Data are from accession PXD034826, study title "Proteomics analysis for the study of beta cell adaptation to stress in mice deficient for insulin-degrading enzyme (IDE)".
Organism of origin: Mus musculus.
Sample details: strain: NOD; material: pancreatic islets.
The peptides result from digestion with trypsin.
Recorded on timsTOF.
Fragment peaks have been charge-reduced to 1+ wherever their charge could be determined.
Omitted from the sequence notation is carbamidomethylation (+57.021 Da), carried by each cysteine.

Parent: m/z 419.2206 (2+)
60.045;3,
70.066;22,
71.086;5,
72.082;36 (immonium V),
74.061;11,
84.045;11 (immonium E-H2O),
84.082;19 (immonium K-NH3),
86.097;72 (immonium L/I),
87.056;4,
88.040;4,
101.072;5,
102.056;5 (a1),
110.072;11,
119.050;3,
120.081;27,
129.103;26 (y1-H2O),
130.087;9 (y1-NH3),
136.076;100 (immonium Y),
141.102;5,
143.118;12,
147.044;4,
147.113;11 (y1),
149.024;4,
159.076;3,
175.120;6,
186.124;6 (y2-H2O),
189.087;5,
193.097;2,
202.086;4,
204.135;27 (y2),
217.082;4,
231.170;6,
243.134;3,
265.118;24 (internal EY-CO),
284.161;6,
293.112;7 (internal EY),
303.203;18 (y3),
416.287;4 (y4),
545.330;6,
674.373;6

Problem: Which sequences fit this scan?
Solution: {"EEYIVGK": "90%", "EYEIVGK": "10%"}

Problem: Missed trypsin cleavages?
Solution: Zero missed sites.

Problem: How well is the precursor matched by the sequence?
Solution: A theoretical m/z of 419.2213 puts the error at -1.6 ppm.

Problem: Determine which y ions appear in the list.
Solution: y1, y2, y3 and y4.

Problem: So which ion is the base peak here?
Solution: m/z 136.076, ion immonium Y, the immonium ion of tyrosine.